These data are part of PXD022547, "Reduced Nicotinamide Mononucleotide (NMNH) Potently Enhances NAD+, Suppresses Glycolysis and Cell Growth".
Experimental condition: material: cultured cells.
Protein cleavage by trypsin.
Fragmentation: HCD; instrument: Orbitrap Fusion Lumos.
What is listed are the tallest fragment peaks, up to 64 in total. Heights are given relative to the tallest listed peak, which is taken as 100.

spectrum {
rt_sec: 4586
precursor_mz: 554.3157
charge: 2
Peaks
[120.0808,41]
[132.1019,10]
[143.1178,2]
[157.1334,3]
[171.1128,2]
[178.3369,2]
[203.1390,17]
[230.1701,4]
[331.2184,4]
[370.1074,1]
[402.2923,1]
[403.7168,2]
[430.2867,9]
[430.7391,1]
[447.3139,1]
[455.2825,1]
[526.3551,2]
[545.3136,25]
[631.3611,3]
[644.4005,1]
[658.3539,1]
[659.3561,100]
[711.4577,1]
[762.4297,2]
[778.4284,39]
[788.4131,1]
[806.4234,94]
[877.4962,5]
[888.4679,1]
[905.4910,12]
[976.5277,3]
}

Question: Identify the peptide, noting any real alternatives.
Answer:
1. [+229.1629]-TVDNFVAL (confidence 99%)

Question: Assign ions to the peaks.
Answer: 132.1019 [y1]; 203.1390 [y2]; 331.2184 [b1]; 430.2867 [b2]; 545.3136 [b3]; 659.3561 [b4]; 806.4234 [b5]; 905.4910 [b6]; 976.5277 [b7]; 788.4131 [b5-H2O]; 888.4679 [b6-NH3]; 402.2923 [a2]; 631.3611 [a4]; 778.4284 [a5]; 877.4962 [a6]; 143.1178 [internal-VA-CO]; 171.1128 [internal-VA]; 120.0808 [immonium F]; 230.1701 [cleaved tag]

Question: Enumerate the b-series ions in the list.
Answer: b1, b2, b3, b4, b5, b6 and b7.

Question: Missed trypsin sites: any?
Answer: No.